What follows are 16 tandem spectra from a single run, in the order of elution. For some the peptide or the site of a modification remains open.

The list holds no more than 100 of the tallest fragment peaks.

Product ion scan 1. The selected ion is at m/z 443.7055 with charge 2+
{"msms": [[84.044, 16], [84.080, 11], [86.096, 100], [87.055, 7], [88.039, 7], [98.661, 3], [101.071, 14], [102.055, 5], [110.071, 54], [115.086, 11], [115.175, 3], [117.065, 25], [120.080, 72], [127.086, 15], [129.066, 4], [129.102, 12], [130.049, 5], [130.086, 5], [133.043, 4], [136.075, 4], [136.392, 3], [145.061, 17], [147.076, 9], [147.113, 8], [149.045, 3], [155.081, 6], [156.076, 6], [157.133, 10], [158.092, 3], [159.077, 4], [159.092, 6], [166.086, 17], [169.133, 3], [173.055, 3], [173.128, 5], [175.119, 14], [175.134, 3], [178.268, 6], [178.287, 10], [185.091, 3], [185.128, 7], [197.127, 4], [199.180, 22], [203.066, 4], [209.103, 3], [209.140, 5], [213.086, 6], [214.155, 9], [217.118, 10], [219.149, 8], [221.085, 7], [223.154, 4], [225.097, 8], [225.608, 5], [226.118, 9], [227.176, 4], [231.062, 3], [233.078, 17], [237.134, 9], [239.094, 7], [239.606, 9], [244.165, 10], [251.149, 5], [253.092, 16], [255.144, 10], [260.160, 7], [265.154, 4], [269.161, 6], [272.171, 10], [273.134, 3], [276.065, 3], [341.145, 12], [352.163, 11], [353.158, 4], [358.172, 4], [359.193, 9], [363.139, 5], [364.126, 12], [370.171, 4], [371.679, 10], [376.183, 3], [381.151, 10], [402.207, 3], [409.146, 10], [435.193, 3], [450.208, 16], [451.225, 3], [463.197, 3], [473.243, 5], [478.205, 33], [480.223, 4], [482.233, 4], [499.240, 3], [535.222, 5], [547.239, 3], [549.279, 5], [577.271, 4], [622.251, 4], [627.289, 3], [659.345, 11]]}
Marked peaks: 166.09 is y1, 265.15 is y2, 402.21 is y3, 371.68 is y6++, 145.06 is b2, 370.17 is b4, 622.25 is b6, 627.29 is y5-H2O, 352.16 is b4-H2O, 117.07 is a2, 435.19 is prec-NH3++, 341.15 is int PQD, 381.15 is int QDH, 478.21 is int PQDH, 577.27 is int PQDHV, 84.04 is immonium Q-NH3, 88.04 is immonium D, 101.07 is immonium Q, 110.07 is immonium H, 120.08 is immonium F
Peptide: SGPQDHVF
How sure: 35%

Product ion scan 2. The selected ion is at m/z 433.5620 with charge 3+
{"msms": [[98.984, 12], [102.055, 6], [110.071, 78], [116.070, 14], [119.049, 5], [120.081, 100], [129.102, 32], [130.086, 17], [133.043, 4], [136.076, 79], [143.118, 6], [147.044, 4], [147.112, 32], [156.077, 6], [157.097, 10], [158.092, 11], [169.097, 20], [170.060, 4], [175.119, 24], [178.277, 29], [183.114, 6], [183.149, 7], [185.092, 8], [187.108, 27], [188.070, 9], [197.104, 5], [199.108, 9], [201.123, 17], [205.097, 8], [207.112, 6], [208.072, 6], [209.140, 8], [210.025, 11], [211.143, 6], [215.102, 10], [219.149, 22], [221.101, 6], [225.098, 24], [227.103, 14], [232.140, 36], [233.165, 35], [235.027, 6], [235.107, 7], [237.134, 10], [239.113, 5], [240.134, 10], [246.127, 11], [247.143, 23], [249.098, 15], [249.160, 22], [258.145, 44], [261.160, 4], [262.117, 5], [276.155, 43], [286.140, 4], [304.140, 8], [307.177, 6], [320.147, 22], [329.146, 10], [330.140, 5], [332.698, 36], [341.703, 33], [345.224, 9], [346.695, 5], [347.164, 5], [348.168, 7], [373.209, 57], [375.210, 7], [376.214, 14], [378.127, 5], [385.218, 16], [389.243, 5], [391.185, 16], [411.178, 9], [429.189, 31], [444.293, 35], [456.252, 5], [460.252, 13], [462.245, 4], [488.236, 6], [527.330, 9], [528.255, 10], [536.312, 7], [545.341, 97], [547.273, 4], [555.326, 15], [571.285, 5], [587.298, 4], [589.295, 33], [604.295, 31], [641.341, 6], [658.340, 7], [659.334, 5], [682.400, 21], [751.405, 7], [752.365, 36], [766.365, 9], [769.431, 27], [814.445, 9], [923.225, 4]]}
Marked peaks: 147.11 is y1, 276.16 is y2, 373.21 is y3, 187.11 is y3++, 488.24 is y4, 587.30 is y5, 658.34 is y6, 429.19 is b3, 528.26 is b4, 641.34 is b5, 129.10 is y1-H2O, 130.09 is y1-NH3, 258.15 is y2-H2O, 411.18 is b3-H2O, 286.14 is int AVD, 102.06 is immonium E, 110.07 is immonium H, 136.08 is immonium Y
Peptide: YQHVLAVDPEK
How sure: 99%

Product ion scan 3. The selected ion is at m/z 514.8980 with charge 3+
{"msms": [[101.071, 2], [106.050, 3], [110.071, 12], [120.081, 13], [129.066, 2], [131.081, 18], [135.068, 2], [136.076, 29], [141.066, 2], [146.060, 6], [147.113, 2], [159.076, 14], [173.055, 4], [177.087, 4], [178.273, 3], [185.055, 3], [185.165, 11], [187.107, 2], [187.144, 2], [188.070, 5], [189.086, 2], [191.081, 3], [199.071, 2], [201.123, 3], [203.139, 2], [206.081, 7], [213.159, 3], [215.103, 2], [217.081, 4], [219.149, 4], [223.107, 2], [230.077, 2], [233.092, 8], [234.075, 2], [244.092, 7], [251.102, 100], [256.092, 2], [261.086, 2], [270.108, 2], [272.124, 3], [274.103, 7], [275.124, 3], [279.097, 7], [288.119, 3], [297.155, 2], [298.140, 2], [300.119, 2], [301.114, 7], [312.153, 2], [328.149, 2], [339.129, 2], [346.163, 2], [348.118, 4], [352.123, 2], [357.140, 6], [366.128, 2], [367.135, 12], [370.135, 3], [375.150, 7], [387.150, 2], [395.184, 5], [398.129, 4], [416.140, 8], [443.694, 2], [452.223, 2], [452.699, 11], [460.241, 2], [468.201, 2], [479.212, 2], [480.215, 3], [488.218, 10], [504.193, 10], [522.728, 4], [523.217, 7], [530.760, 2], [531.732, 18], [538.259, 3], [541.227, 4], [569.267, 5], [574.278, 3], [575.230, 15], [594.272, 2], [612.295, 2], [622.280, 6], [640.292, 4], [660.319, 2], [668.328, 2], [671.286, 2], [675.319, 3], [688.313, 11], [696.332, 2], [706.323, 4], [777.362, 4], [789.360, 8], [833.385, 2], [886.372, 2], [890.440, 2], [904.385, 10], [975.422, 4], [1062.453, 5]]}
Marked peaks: 203.14 is y2, 569.27 is y5, 706.32 is y6, 777.36 is y7, 890.44 is y8, 279.10 is b2, 366.13 is b3, 688.31 is y6-H2O, 261.09 is b2-H2O, 348.12 is b3-H2O, 251.10 is a2, 256.09 is int SAD-H2O, 270.11 is int ADT-H2O, 274.10 is int SAD, 288.12 is int ADT, 346.16 is int AHH, 367.14 is int HND, 375.15 is int SADT, 504.19 is int HHND, 110.07 is immonium H, 136.08 is immonium Y
Peptide: DYSADTLAHHNDIA
How sure: 90%

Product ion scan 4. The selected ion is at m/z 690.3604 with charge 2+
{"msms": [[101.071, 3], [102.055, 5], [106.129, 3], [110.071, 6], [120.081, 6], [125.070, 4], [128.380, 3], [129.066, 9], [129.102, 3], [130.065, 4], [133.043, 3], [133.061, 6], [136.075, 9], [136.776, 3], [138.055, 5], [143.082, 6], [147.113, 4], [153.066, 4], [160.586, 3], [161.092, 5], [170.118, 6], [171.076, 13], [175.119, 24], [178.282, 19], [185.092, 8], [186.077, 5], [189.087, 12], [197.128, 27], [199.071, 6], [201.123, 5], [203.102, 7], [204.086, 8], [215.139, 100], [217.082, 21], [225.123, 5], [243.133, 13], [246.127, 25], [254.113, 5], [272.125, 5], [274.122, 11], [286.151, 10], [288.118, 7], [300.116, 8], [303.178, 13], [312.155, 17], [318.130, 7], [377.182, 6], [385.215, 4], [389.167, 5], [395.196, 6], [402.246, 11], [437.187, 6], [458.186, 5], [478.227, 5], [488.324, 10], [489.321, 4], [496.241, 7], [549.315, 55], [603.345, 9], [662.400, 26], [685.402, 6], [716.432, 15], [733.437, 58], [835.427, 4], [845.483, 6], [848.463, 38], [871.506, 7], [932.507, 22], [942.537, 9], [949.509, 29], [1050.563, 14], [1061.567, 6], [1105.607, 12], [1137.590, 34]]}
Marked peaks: 175.12 is y1, 303.18 is y2, 402.25 is y3, 549.32 is y4, 662.40 is y5, 733.44 is y6, 848.46 is y7, 949.51 is y8, 1050.56 is y9, 1137.59 is y10, 243.13 is b2, 286.15 is y2-NH3, 385.22 is y3-NH3, 225.12 is b2-H2O, 312.16 is b3-H2O, 102.06 is a1, 215.14 is a2, 161.09 is int ST-CO, 171.08 is int ST-H2O, 185.09 is int TT-H2O, 189.09 is int ST, 199.07 is int TD-H2O, 201.12 is int IS, 203.10 is int TT, 217.08 is int TD, 288.12 is int TDA, 300.12 is int TTD-H2O, 318.13 is int TTD, 389.17 is int TTDA, 101.07 is immonium Q, 120.08 is immonium F
Peptide: EISTTDAIFVQR
How sure: 99%

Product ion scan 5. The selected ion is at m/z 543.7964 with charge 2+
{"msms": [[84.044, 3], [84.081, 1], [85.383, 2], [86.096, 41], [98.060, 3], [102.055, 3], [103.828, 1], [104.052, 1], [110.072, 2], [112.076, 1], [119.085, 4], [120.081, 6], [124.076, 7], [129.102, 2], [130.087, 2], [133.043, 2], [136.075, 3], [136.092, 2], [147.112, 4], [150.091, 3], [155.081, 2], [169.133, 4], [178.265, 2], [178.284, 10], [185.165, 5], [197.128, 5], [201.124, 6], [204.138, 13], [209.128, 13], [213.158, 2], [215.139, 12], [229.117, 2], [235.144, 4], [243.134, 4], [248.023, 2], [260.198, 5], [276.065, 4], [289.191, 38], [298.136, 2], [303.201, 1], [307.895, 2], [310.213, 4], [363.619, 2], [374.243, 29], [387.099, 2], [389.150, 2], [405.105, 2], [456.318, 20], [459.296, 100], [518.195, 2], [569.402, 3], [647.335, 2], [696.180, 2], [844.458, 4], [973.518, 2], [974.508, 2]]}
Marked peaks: 147.11 is y1, 260.20 is y2, 456.32 is y4, 569.40 is y5, 844.46 is y7, 243.13 is b2, 518.20 is b4, 129.10 is y1-H2O, 130.09 is y1-NH3, 215.14 is a2, 310.21 is int IPV, 387.10 is int EDC[Carbamidomethyl]-H2O, 389.15 is int DC[Carbamidomethyl]I, 405.11 is int EDC[Carbamidomethyl], 84.04 is immonium E-H2O, 84.08 is immonium K-NH3, 86.10 is immonium L/I, 102.06 is immonium E, 133.04 is immonium C(cam)
Peptide: IEDC[Carbamidomethyl]IPVLK
How sure: 85%

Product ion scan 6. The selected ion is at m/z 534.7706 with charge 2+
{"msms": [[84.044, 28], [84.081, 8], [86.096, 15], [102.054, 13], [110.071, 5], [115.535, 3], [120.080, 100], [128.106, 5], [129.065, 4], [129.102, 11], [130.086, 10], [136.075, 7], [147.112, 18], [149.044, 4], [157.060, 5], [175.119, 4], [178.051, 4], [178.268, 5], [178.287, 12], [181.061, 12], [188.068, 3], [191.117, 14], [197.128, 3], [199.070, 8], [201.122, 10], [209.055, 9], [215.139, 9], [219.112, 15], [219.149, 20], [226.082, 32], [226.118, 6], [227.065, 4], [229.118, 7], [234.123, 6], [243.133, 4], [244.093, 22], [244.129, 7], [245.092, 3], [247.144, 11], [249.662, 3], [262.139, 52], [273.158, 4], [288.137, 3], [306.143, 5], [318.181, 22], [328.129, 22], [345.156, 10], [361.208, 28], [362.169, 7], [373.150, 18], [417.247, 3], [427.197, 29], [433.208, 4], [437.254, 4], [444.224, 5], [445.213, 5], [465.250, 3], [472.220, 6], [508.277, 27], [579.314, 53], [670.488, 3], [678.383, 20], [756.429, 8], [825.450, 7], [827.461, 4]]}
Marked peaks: 147.11 is y1, 262.14 is y2, 361.21 is y3, 508.28 is y4, 579.31 is y5, 678.38 is y6, 825.45 is y7, 244.09 is b2, 129.10 is y1-H2O, 130.09 is y1-NH3, 244.13 is y2-H2O, 226.08 is b2-H2O, 227.07 is b2-NH3, 373.15 is b3-H2O, 472.22 is b4-H2O, 102.05 is a1, 191.12 is int AF-CO, 219.11 is int AF, 219.15 is int FV-CO, 247.14 is int FV, 318.18 is int FVA, 362.17 is int FVD, 417.25 is int VAFV, 433.21 is int AFVD, 465.25 is int FVAF, 84.04 is immonium E-H2O, 84.08 is immonium K-NH3, 120.08 is immonium F
Peptide: ENFVAFVDK
How sure: 99%

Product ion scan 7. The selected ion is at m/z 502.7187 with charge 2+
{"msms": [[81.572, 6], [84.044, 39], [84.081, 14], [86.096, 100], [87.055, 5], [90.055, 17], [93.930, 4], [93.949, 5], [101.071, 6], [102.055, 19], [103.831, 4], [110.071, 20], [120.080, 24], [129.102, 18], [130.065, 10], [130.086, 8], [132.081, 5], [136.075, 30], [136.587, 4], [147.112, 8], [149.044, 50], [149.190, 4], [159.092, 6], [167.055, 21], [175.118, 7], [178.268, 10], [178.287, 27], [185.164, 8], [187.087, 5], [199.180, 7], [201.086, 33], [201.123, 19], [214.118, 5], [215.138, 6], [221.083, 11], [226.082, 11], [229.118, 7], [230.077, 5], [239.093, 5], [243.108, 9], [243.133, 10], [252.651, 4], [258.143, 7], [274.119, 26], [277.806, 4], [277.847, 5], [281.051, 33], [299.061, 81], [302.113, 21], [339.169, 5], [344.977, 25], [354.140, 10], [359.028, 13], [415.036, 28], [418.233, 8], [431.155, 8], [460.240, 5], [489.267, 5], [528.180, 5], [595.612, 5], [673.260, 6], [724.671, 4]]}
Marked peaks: 90.06 is y1, 460.24 is y4, 302.11 is b2, 431.16 is b3, 673.26 is b5, 201.09 is y2-H2O, 274.12 is a2, 84.04 is immonium E-H2O, 86.10 is immonium L/I, 87.06 is immonium N, 101.07 is immonium Q, 102.06 is immonium E, 159.09 is immonium W
Peptide: DWENQLEA
How sure: 55%

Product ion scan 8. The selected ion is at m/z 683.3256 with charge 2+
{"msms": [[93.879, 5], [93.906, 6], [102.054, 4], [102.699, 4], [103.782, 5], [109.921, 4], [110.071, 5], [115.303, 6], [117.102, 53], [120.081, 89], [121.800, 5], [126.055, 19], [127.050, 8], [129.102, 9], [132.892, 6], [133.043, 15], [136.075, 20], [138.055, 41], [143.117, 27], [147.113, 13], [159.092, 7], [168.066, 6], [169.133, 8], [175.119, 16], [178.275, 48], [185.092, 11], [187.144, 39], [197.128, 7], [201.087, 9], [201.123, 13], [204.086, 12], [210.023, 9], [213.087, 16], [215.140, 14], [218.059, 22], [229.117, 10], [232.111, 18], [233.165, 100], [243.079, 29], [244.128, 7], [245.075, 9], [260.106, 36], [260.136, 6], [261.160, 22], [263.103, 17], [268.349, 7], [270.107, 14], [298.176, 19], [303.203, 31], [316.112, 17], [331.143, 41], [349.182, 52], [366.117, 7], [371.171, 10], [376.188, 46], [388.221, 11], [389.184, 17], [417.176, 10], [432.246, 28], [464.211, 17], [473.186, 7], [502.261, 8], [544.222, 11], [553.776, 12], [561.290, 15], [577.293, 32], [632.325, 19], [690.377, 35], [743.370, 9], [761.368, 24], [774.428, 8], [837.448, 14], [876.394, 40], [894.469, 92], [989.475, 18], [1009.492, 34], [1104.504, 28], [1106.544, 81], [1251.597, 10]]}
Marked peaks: 175.12 is y1, 349.18 is y3, 464.21 is y4, 577.29 is y5, 690.38 is y6, 837.45 is y7, 894.47 is y8, 1009.49 is y9, 1106.54 is y10, 553.78 is y10++, 260.11 is b2, 1104.50 is b10, 232.11 is a2, 270.11 is int PDG, 417.18 is int PDGF, 120.08 is immonium F, 133.04 is immonium C(cam)
Peptide: VC[Carbamidomethyl]PDGFLLDSSR
How sure: 99%

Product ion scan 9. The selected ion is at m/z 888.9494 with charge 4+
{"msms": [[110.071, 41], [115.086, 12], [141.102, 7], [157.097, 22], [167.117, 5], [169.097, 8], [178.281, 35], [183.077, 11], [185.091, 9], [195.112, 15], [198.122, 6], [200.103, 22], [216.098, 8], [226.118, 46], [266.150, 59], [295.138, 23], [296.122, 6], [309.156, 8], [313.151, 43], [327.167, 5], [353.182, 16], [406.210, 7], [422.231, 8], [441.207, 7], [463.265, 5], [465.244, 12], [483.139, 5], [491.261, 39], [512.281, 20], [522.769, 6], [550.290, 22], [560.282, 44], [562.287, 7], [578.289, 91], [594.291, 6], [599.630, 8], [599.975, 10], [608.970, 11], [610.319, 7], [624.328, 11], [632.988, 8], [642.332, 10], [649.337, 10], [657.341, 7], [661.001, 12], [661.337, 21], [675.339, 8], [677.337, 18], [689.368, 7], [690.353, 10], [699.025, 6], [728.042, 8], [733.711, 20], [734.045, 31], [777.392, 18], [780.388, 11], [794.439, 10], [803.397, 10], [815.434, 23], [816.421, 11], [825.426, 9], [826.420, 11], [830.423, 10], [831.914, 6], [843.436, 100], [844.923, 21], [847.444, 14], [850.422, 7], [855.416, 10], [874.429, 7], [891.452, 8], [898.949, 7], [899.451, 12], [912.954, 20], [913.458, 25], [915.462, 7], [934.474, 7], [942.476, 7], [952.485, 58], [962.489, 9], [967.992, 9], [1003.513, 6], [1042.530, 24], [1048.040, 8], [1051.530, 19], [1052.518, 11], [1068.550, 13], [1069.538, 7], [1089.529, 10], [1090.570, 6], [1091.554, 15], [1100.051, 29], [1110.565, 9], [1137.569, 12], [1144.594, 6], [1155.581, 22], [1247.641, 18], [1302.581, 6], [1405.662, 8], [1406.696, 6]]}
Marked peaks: 512.28 is y5, 855.42 is y8, 952.49 is y9, 1089.53 is y10, 1405.66 is y13, 831.91 is y16++, 1051.53 is y21++, 1100.05 is y22++, 733.71 is y22+++, 200.10 is b2, 465.24 is b5, 690.35 is b7, 777.39 is b8, 874.43 is b9, 1042.53 is b11, 934.47 is y9-H2O, 1091.55 is y22-NH3++, 1247.64 is y25-NH3++, 183.08 is b2-NH3, 226.12 is int PAG, 266.15 is int PPA, 295.14 is int PQS-H2O, 313.15 is int PQS, 327.17 is int PAGT, 353.18 is int SPPA, 441.21 is int PSQQ, 491.26 is int PPAPQ, 578.29 is int PPAPQS, 677.34 is int PSQQHV, 110.07 is immonium H, 734.05 is y22+++ isotope
Peptide: AQPPAPQSPPAPQSPPAGTLSGLSQTHPSQQHVGLS
How sure: 90%

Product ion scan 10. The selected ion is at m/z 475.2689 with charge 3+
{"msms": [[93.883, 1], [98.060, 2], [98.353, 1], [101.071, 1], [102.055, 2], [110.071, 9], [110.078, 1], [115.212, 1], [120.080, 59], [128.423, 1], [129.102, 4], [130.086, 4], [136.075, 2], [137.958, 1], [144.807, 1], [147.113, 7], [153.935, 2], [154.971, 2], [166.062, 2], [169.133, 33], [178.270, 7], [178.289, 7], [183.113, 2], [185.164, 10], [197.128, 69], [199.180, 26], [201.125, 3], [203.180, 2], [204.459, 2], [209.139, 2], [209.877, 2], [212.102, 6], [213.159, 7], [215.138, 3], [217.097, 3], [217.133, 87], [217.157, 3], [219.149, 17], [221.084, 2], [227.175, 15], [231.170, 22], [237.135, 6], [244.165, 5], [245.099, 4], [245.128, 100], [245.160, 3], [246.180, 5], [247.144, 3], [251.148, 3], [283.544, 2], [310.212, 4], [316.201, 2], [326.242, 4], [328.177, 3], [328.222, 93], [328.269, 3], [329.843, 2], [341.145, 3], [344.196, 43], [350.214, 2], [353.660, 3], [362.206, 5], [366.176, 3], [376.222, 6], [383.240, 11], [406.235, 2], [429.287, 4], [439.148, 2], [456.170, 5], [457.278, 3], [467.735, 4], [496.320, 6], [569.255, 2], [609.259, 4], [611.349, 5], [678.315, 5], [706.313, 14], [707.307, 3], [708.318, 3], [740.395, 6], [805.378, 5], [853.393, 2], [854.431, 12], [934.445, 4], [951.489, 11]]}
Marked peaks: 147.11 is y1, 246.18 is y2, 383.24 is y3, 496.32 is y4, 611.35 is y5, 740.40 is y6, 854.43 is y7, 951.49 is y8, 227.18 is b2, 326.24 is b3, 129.10 is y1-H2O, 130.09 is y1-NH3, 934.45 is y8-NH3, 467.74 is y8-NH3++, 199.18 is a2, 341.15 is int PNE, 344.20 is int VFP, 366.18 is int DLH, 456.17 is int PNED, 457.28 is int LVFP, 569.26 is int PNEDL, 706.31 is int PNEDLH, 102.06 is immonium E, 110.07 is immonium H, 120.08 is immonium F
Peptide: ILVFPNEDLHVK
How sure: 99%

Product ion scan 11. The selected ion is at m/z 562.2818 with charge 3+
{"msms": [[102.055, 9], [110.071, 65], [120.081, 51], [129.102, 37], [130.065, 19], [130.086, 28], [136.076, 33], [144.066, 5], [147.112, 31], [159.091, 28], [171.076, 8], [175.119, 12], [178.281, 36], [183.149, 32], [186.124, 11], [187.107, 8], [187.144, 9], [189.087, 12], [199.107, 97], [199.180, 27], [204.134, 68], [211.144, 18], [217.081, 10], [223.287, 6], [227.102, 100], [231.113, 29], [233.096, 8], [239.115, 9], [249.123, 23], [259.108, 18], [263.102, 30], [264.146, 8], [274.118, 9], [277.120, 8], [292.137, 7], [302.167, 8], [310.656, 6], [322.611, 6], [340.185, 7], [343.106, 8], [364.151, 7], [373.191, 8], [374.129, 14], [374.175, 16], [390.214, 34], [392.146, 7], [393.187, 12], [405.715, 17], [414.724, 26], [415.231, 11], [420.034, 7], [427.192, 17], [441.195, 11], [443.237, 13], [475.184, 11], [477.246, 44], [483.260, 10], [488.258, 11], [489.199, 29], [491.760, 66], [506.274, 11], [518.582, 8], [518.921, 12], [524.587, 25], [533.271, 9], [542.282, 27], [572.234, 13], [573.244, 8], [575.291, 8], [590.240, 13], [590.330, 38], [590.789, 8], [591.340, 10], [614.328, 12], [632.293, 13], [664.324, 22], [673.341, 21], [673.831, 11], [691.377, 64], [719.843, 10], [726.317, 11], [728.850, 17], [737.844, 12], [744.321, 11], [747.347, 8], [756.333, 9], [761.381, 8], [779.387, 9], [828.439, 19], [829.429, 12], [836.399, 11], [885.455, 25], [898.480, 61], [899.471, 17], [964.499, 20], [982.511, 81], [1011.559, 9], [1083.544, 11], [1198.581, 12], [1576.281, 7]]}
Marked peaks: 147.11 is y1, 204.13 is y2, 390.21 is y3, 477.25 is y4, 590.33 is y5, 691.38 is y6, 828.44 is y7, 414.72 is y7++, 885.46 is y8, 443.24 is y8++, 982.51 is y9, 491.76 is y9++, 1083.54 is y10, 542.28 is y10++, 1198.58 is y11, 673.34 is y12++, 737.84 is y13++, 524.59 is y14+++, 211.14 is b2, 340.19 is b3, 129.10 is y1-H2O, 130.09 is y1-NH3, 186.12 is y2-H2O, 187.11 is y2-NH3, 373.19 is y3-NH3, 405.72 is y7-H2O++, 964.50 is y9-H2O, 533.27 is y10-H2O++, 590.79 is y11-H2O++, 664.32 is y12-H2O++, 728.85 is y13-H2O++, 183.15 is a2, 189.09 is int DT-CO, 199.11 is int TP, 217.08 is int DT, 227.10 is int PE, 239.12 is int HT, 249.12 is int EF-CO, 259.11 is int EF-H2O, 263.10 is int FD, 274.12 is int SW, 277.12 is int EF, 364.15 is int FDT, 392.15 is int EFD, 393.19 is int TPGH, 489.20 is int PEFD, 506.27 is int PGHTL, 102.06 is immonium E, 110.07 is immonium H, 120.08 is immonium F, 159.09 is immonium W
Peptide: LPEFDTPGHTLSWGK
How sure: 99%

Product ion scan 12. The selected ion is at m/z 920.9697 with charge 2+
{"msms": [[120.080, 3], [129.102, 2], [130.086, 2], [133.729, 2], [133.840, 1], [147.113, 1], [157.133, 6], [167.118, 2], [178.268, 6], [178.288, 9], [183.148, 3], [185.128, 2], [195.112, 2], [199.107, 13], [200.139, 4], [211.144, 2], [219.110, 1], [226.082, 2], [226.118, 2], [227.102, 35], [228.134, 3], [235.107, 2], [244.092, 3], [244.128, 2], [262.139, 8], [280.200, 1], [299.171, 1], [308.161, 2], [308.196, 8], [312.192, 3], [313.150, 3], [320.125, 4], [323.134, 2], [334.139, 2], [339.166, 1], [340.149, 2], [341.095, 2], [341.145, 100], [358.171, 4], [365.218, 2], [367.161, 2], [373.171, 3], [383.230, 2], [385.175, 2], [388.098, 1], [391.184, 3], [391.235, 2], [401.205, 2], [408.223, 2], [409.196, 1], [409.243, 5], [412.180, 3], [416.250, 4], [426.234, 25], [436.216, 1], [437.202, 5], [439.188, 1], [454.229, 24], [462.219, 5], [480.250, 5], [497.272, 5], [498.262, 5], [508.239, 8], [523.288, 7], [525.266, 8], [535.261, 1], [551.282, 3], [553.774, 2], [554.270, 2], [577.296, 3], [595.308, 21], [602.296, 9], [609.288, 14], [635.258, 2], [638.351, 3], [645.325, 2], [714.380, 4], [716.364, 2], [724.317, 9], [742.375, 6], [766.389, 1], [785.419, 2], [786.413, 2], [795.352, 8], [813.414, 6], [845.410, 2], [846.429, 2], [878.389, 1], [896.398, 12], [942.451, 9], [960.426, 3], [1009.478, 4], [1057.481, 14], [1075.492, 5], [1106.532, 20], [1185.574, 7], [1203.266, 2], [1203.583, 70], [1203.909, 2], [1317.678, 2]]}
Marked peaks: 147.11 is y1, 262.14 is y2, 391.18 is y3, 462.22 is y4, 609.29 is y5, 724.32 is y6, 795.35 is y7, 896.40 is y8, 1009.48 is y9, 1106.53 is y10, 553.77 is y10++, 1203.58 is y11, 602.30 is y11++, 185.13 is b2, 525.27 is b5, 638.35 is b6, 129.10 is y1-H2O, 130.09 is y1-NH3, 244.13 is y2-H2O, 373.17 is y3-H2O, 878.39 is y8-H2O, 1185.57 is y11-H2O, 167.12 is b2-H2O, 508.24 is b5-NH3, 157.13 is a2, 497.27 is a5, 308.20 is int LPP, 312.19 is int PLT, 323.13 is int PEN-H2O, 334.14 is int ADF, 341.15 is int PEN, 383.23 is int PLTA, 401.21 is int LTAD, 409.24 is int PPLT, 454.23 is int IPEN, 551.28 is int PENLP, 595.31 is int PPLTAD, 645.33 is int PLTADF, 120.08 is immonium F
Peptide: AIPENLPPLTADFAEDK
How sure: 99%

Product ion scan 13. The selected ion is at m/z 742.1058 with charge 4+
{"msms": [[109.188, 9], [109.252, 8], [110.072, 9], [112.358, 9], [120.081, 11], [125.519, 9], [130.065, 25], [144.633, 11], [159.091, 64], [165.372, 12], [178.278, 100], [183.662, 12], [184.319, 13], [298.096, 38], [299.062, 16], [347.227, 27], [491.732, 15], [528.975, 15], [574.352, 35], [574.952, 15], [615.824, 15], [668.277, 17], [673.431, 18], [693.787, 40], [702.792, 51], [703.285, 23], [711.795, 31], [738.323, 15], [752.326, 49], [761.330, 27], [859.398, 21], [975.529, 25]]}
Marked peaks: 347.23 is y3, 574.35 is y6, 673.43 is y7, 975.53 is y10, 298.10 is b2, 668.28 is b12++, 711.80 is b13++, 761.33 is b14++, 859.40 is b16++, 615.82 is y12-H2O++, 702.79 is b13-H2O++, 752.33 is b14-H2O++, 110.07 is immonium H, 159.09 is immonium W
Peptide: C[Carbamidomethyl]HGWVLGEHGDSSVPVWSGMNVAGVSLK
How sure: 90%

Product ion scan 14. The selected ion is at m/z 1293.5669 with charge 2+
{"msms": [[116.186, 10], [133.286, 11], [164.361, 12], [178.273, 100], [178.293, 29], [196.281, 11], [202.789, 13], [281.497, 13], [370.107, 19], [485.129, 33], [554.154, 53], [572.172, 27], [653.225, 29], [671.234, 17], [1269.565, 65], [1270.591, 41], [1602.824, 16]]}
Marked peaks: 1269.57 is y11, 370.11 is b3, 485.13 is b4, 572.17 is b5, 671.23 is b6, 554.15 is b5-H2O, 653.23 is b6-H2O
Peptide: C[Pyro-carbamidomethyl]PEDSVLIEGYAPPGEC[Carbamidomethyl]C[Carbamidomethyl]PLPSR
How sure: 40%

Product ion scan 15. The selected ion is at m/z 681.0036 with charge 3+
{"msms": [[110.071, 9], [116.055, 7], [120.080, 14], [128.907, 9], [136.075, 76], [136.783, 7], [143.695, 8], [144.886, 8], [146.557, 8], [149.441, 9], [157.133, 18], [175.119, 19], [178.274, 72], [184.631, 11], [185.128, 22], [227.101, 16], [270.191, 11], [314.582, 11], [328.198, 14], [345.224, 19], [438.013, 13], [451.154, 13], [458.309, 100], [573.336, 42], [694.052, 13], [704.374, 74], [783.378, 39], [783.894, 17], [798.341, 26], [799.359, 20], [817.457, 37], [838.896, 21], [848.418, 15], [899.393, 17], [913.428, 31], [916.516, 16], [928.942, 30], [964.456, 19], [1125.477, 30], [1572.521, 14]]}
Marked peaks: 175.12 is y1, 345.22 is y3, 458.31 is y4, 573.34 is y5, 704.37 is y6, 817.46 is y7, 916.52 is y8, 783.38 is y14++, 928.94 is y16++, 964.46 is y17++, 185.13 is b2, 798.34 is b7, 899.39 is b8, 1125.48 is b10, 270.19 is y2-H2O, 328.20 is y3-NH3, 838.90 is y15-NH3++, 157.13 is a2, 227.10 is int PE, 451.15 is int QGQD[Cation:Na], 136.08 is immonium Y
Peptide: LAYQGQDTPEVLMDIGLR and a sodium ion in place of a proton (+21.982 Da), position not fixed by the fragments
How sure: 90%

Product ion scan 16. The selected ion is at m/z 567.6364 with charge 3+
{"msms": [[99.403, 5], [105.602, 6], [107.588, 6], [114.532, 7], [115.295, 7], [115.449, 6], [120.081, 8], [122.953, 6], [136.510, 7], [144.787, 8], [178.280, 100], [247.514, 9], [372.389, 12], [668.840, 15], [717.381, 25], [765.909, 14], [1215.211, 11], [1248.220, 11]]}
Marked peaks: 668.84 is y12++, 717.38 is y13++, 765.91 is y14++, 120.08 is immonium F
Peptide: GLPPVDFVPPIGVESR, carrying a sodium ion in place of a proton (+21.982 Da) at an undetermined site
How sure: 40%

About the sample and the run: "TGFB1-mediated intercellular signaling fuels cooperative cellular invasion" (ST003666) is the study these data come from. The specimen is from Homo sapiens. Experimental condition: material: conditioned medium; strain: follower subpopulation. Enzyme: trypsin. Fragmentation was carried out by HCD, with Thermo Orbitrap Fusion Lumos Tribrid as the instrument.